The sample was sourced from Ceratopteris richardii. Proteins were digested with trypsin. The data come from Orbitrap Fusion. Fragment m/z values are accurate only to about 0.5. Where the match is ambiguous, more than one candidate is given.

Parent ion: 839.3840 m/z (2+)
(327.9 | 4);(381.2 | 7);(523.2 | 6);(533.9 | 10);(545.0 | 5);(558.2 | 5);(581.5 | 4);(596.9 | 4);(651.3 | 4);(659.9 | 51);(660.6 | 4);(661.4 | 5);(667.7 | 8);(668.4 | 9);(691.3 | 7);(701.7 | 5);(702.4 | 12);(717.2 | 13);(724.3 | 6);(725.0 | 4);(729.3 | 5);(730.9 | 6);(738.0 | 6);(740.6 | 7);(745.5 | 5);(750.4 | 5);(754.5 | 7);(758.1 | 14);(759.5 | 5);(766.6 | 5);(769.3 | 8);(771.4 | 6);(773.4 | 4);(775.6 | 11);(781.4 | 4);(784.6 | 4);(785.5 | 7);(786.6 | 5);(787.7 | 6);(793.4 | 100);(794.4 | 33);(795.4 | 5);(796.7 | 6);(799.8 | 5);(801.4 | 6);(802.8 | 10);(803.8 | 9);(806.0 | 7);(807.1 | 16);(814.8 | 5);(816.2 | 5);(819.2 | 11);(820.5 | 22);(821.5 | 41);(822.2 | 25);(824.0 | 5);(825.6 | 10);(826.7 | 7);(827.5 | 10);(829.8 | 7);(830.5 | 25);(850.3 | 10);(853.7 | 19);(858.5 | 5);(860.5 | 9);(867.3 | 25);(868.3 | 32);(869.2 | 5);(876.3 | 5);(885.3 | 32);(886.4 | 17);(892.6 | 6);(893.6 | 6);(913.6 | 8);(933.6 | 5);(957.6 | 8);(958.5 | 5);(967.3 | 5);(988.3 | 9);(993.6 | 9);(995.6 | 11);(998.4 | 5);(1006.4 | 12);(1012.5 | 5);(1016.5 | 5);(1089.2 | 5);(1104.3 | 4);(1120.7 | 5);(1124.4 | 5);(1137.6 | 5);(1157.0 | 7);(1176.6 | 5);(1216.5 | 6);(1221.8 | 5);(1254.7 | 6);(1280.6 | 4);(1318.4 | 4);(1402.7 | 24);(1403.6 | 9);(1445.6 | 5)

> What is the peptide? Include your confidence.
EDDPTNNVPDTVFSK
Match confidence: 0.99

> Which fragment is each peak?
{"y3": 381.2, "b5": 558.2, "y5": 581.5, "y12^2": 659.9, "y13^2": 717.2, "b7-17": 769.3, "y7": 793.4, "y7 13C": 794.4, "precursor-18^2": 830.5, "b8-18": 867.3, "b8-17": 868.3, "b8-17 13C": 869.2, "b8": 885.3, "b8 13C": 886.4, "y8": 892.6, "y9": 1006.4}

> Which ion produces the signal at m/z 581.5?
m/z 581.5 is identified as y5, representing the last 5 residues (TVFSK), charge 1+.

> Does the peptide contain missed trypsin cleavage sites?
No missed cleavages.

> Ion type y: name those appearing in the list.
y3, y5, y7, y8, y9, y12 and y13.

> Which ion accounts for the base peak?
m/z 793.4 is labelled y7, which refers to the last 7 residues (PDTVFSK), charge 1+.